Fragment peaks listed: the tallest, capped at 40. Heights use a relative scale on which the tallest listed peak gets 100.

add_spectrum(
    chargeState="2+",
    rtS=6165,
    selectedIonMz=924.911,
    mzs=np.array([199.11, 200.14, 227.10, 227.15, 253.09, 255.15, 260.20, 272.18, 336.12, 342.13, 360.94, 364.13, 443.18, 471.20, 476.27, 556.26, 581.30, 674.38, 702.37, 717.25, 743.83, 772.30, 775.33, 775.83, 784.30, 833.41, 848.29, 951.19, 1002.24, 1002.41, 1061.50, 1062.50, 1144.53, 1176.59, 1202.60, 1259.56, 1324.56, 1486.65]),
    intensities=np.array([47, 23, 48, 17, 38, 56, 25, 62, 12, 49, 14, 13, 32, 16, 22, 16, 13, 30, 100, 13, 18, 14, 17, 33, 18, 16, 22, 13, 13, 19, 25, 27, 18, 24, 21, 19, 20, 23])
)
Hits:
- WLPEDM[Oxidation]GGNMPESEIK: probable
Modifications: oxidation on M6 | Molecular formula: C79H121N19O28S2 | Theoretical neutral mass: 1847.8070 Da | Matched intensity: 43% | Cleavages seen: 6 of 15 | Protein match: Glutamate--tRNA ligase (gltX, Q9F724) | Taxon: Chlorobaculum tepidum | Neutral mass: 1847.807 Da | Stretches of unproven order: W1-L2, P3-M6, G7-N9, P11-E12, S13-E14, I15-K16
Fragment annotation:
260.20,y2
272.18,a2
342.13,internal PED
443.18,internal PESE
476.27,y4
556.26,internal PESEI
702.37,y6
775.33,y14^2
833.41,y7
1061.50,y10
1062.50,y10 isotope
1144.53,y11-CH4SO
1259.56,y12-CH4SO

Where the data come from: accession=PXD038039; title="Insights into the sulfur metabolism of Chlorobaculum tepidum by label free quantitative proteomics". The sample analysed here came from Chlorobaculum tepidum TLS. Recorded for this sample: material: whole cell lysate; time: 20 hours post incubation. Digested with trypsin. Fragmentation type: HCD.